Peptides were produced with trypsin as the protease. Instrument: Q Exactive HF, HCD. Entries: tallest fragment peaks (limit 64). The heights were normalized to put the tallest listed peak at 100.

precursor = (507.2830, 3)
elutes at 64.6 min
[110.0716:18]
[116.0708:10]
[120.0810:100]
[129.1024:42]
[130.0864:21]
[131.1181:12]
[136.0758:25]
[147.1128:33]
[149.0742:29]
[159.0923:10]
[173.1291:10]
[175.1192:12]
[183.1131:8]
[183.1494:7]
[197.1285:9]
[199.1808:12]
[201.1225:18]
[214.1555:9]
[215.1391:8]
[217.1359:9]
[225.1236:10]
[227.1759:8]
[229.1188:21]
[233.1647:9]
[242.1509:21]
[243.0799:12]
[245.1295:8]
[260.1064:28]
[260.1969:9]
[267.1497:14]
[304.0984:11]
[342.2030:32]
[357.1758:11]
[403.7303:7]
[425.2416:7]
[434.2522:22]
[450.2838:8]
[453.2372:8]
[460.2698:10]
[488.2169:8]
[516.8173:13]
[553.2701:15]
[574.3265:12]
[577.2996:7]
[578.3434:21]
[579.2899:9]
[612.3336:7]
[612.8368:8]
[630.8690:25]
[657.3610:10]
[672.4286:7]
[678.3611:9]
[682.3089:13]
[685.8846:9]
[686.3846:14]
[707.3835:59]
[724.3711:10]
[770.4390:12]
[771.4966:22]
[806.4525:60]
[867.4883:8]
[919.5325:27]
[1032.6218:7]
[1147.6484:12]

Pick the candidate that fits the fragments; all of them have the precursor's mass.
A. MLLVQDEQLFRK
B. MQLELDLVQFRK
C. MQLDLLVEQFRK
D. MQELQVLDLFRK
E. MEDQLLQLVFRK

Final answer: C, MQLDLLVEQFRK.

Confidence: high
Marked peaks: 120.08: immonium F, 129.10: y1-H2O, 130.09: y1-NH3, 147.11: y1, 199.18: internal LL-CO, 201.12: internal LD-CO, 214.16: internal QL-CO, 227.18: internal LL, 229.12: internal LD, 242.15: internal QL, 243.08: b2-NH3, 260.11: b2, 342.20: internal LDL, 357.18: internal QLD, 403.73: y6^2, 450.28: y3, 460.27: y7^2, 488.22: b4, 516.82: y8^2, 574.33: y9^2, 578.34: y4, 630.87: y10^2, 678.36: b11-H2O^2, 686.38: y11-NH3^2, 707.38: y5, 806.45: y6, 919.53: y7, 1032.62: y8, 1147.65: y9